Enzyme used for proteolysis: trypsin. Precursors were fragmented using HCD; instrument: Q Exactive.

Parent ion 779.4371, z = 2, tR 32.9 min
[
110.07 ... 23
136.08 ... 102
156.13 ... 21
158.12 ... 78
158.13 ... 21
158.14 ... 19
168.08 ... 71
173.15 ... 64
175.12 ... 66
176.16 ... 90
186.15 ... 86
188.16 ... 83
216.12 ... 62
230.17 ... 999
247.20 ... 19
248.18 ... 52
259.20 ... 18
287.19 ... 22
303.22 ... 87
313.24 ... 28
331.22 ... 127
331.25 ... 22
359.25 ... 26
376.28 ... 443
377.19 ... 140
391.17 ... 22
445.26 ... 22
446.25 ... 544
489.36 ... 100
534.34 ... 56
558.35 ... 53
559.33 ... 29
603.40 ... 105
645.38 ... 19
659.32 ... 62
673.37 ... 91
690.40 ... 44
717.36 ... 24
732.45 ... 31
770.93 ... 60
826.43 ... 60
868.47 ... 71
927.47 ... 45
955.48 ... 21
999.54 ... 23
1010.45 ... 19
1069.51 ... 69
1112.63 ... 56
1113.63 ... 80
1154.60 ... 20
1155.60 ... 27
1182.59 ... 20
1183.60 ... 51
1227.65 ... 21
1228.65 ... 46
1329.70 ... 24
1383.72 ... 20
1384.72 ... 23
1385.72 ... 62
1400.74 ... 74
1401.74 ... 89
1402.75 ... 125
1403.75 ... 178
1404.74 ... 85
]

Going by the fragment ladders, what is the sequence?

The precursor ion (m/z 779.4371, charge 2+) has a neutral mass of 1556.860 Da.

y ladder, starting at 19.018 for water plus a proton, read from the C-terminus:
y1 376.28: +357.26 = K(+229.16)
y2 489.36: +113.08 = L/I
y3 603.40: +114.04 = N
y4 732.45: +129.05 = E
y(n) 999.54: +267.09 = a gap, left open
y(n) 1112.63: +113.09 = L/I
y(n) 1227.65: +115.02 = D
Step from the last y ion to MH+: 330.22 = T with the terminal +229.16

Reading the b ions from the N-terminus, with a proton (1.007) as the start:
b1 331.22: +330.21 = T with the terminal +229.16
b2 446.25: +115.03 = D
b3 559.33: +113.08 = L/I
b4 673.37: +114.04 = N
b5 826.43: +153.06 = H(+15.99)
b6 955.48: +129.05 = E
b7 1069.51: +114.03 = N
b8 1182.59: +113.08 = L/I
Going from the last b ion to the whole peptide (MH+ minus water): 357.27 = K(+229.16)

The spectrum is assigned to (tmt)-TDLNH(ox)ENLK(tmt), calculated mass 1556.856 Da. Telling L from I takes more than these masses.

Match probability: 90%
Annotation:
m/z 376.28: y1 +K(tmt)
m/z 489.36: y2 +L
m/z 603.40: y3 +N
m/z 732.45: y4 +E
m/z 999.54: y6 +NH(ox)
m/z 1112.63: y7 +L
m/z 1227.65: y8 +D
m/z 331.22: b1 +(tmt)-T
m/z 446.25: b2 +D
m/z 559.33: b3 +L
m/z 673.37: b4 +N
m/z 826.43: b5 +H(ox)
m/z 955.48: b6 +E
m/z 1069.51: b7 +N
m/z 1182.59: b8 +L
m/z 359.25: y1-NH3
m/z 868.47: y5-NH3
m/z 303.22: a1
m/z 645.38: a4
m/z 927.47: a6
m/z 1154.60: a8
m/z 770.93: parent-NH3²⁺
m/z 110.07: imm H
m/z 230.17: tag ion
m/z 1155.60: a8 iso1